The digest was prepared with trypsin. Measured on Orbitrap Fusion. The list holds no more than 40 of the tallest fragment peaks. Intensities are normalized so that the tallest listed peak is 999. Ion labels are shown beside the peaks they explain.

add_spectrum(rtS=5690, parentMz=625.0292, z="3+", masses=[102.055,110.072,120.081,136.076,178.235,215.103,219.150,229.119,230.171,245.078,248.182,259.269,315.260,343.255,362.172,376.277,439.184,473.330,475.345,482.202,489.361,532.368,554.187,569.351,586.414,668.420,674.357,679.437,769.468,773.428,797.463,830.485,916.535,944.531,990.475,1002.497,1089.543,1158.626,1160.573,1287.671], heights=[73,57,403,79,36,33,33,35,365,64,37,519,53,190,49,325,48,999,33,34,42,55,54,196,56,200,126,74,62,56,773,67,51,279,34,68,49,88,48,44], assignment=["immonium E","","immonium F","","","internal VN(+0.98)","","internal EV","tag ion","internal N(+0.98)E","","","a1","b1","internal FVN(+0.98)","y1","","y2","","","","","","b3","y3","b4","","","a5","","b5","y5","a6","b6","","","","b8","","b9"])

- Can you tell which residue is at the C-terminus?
  K = lysine.

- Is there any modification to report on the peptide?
  Yes. Reportable: a TMT 6/10/11-plex tag on the N-terminus, deamidation on N8 and a TMT 6/10/11-plex tag on K12.

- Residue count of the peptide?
  Its length is 12 residues.

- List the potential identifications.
  (+229.16)-IPEVEFVN(+0.98)ELPK(+229.16), secure, 99%

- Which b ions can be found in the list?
  b1, b3, b4, b5, b6, b8 and b9.

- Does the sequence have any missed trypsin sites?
  No.

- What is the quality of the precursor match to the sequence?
  Taking 625.0289 as the calculated m/z, the error equals +0.4 ppm.